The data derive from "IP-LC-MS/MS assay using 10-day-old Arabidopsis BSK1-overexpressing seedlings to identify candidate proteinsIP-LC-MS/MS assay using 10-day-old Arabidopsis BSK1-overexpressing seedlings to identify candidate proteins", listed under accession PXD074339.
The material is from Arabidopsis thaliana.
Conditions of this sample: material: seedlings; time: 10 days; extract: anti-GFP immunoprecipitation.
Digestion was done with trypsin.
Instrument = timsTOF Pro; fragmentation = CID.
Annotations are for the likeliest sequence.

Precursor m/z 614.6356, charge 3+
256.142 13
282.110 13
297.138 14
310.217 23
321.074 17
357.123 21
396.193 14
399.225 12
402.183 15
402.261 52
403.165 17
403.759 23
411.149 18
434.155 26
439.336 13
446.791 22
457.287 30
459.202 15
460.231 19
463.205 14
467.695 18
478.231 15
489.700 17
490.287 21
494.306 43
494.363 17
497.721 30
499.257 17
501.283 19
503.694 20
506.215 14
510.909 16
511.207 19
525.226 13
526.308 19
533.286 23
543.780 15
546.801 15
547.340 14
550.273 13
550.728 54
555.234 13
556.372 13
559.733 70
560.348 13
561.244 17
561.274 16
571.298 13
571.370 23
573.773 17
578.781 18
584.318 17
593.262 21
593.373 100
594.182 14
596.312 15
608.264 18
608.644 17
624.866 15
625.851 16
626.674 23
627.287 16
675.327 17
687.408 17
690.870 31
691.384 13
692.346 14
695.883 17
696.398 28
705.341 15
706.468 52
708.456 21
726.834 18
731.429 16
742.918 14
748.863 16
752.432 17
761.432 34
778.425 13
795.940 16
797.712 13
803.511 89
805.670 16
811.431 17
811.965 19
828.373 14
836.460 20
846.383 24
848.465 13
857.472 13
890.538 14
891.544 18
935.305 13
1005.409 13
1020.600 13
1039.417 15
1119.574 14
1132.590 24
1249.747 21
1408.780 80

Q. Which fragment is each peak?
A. 494.306 = y4+; 593.373 = y5+; 706.468 = y6+; 803.511 = y7+; 402.261 = y7++; 890.538 = y8+; 624.866 = y11++; 1408.780 = y12+; 761.432 = y13++; 321.074 = b2+; 434.155 = b3+; 594.182 = b4+; 1039.417 = b8+; 501.283 = y9-H2O++; 695.883 = y12-H2O++; 752.432 = y13-H2O++; 403.165 = b6-H2O++; 467.695 = b7-H2O++; 511.207 = b8-H2O++; 559.733 = b9-H2O++; 608.644 = precursor-H2O+++; 310.217 = internal PIV; 457.287 = internal PIVF

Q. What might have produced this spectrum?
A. C[Carbamidomethyl]C[Carbamidomethyl]IC[Carbamidomethyl]KTESPIVFVTK
Assignment confidence: very high